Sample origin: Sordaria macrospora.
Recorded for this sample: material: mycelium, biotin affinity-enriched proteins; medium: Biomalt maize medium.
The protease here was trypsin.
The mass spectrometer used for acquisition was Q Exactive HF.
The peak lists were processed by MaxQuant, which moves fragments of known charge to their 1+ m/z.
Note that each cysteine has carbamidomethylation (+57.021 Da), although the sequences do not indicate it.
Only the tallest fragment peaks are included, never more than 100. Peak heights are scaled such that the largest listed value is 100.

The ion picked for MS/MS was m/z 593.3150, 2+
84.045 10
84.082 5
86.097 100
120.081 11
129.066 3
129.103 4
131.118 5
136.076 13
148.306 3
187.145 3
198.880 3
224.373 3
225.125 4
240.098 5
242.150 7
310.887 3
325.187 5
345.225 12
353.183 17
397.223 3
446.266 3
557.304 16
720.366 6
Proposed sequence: (pyro)-QQIIYPDGLR - confident
Chemical formula: C54H84N14O16 | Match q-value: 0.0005 | Protein match: ABC transporter domain-containing protein (SMACR_02437, A0A8S8ZUR2) | Protein positions: 550-559 | Protein's organism: Sordaria macrospora | Measured neutral mass: 1184.615 Da | Order taken from the database: Q1-Q2, P6-D7, G8-R10
Assignments: 84.045 a1; 86.097 imm(L/I); 136.076 imm(Y); 240.098 b2; 242.150 internal-QI; 325.187 a3; 345.225 y3; 353.183 b3; 557.304 y5; 720.366 y6